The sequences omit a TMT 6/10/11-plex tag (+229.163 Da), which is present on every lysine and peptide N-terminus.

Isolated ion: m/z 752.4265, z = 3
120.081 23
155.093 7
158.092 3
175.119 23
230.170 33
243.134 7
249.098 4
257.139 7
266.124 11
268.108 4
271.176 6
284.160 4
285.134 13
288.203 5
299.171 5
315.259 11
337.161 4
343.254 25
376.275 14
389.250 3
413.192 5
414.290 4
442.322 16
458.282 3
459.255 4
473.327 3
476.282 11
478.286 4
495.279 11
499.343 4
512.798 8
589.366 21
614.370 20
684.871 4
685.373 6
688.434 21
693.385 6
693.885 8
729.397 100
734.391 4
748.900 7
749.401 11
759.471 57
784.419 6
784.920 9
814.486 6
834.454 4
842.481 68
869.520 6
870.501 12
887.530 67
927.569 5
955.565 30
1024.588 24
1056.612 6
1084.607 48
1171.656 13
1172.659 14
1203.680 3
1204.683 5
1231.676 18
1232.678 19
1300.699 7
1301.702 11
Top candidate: LVGDDLLEFHQAVLSTLR
How sure: high, 99%
PTMs: only the fixed ones
Precursor mass error: +2.3 ppm
Bond coverage: 17 of 17
Marked peaks: immonium F 120.081, y1-NH3 158.092, y1 175.119, cleaved tag 230.170, int. LE 243.134, int. FH-CO 257.139, int. HQ 266.124, y2-NH3 271.176, int. FH 285.134, y2 288.203, int. QAV 299.171, a1 315.259, int. HQA 337.161, b1 343.254, y3 389.250, int. FHQ 413.192, b2 442.322, y4-NH3 459.255, y4 476.282, b3 499.343, y9^2+ 512.798, y5 589.366, b4 614.370, b10^2+ 684.871, b10^2+ M+1 685.373, y6 688.434, b5 729.397, b11^2+ 748.900, b11^2+ M+1 749.401, y7 759.471, b12^2+ 784.419, b12^2+ M+1 784.920, a6 814.486, b6 842.481, y8-H2O 869.520, y8-NH3 870.501, y8 887.530, a7 927.569, b7 955.565, y9 1024.588, a8 1056.612, b8 1084.607, y10 1171.656, y10 M+1 1172.659, a9 1203.680, b9 1231.676, b9 M+1 1232.678, y11 1300.699, y11 M+1 1301.702

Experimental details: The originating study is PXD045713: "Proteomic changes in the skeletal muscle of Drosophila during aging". Taxonomy: Drosophila melanogaster. Sample conditions: run type: fraction series; strain: w1118; material: thorax (skeletal muscle), male; mixed conditions: age 1 week and 8 weeks; fraction: 6. Digestion was done with trypsin. Instrument: Orbitrap Fusion, HCD.